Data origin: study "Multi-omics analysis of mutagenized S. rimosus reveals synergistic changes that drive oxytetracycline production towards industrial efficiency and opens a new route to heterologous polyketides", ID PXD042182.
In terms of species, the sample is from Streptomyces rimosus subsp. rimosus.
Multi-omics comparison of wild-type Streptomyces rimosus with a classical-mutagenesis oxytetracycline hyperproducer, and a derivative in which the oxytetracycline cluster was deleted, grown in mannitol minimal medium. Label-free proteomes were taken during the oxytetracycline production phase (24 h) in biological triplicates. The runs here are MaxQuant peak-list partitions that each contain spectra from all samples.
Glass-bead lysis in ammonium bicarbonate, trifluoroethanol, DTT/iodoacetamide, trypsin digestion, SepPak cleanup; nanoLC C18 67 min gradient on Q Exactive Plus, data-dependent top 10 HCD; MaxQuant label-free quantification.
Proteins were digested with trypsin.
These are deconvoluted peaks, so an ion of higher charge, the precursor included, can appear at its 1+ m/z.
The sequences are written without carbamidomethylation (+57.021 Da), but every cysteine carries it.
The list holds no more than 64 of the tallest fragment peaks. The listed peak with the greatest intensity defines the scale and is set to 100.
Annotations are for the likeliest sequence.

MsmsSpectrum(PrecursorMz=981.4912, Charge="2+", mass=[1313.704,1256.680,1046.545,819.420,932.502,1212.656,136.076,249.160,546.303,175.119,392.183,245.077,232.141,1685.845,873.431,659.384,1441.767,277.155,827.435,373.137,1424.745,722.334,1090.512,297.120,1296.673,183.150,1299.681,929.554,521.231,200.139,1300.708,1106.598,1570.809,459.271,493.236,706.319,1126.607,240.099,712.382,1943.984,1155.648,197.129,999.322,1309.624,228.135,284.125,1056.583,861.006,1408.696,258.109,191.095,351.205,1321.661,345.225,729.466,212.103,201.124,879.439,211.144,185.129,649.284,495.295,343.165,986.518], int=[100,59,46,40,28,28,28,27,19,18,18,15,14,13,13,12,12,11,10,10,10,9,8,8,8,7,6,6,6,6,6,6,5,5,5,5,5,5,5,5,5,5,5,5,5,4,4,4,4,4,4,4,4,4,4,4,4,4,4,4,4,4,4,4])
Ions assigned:
y12 1313.704
y11 1256.680
y9 1046.545
y7 819.420
y8 932.502
imm Y 136.076
a2 249.160
y5 546.303
y1 175.119
b3 392.183
int(DE) 245.077
y2 232.141
y15 1685.845
y6 659.384
y13 1441.767
b2 277.155
int(DEQ) 373.137
y13-NH3 1424.745
y12-NH3 1296.673
int(PI-CO) 183.150
b4 521.231
int(IN-CO) 200.139
y14 1570.809
y4 459.271
int(EQ-H2O) 240.099
y13-H2O²⁺ 712.382
int(IN) 228.135
int(EQ) 258.109
y3 345.225
int(LS) 201.124
int(PI) 211.144
b5 649.284
Top hit: YLDEQGPINLCLSNLGR [0.99]
Chemical formula: C84H136N24O28S; Theoretical neutral mass: 1960.9677 Da; Error: +0.1 ppm; Explained intensity: 74%; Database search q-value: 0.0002; Source protein: Phthiocerol/phthiodiolone dimycocerosyl transferase (hpxO10, A0ABY3ZDU0); Location: 751-767; Measured neutral mass: 1960.968 Da; Residues whose order the peaks leave open: Y1-L2, P7-I8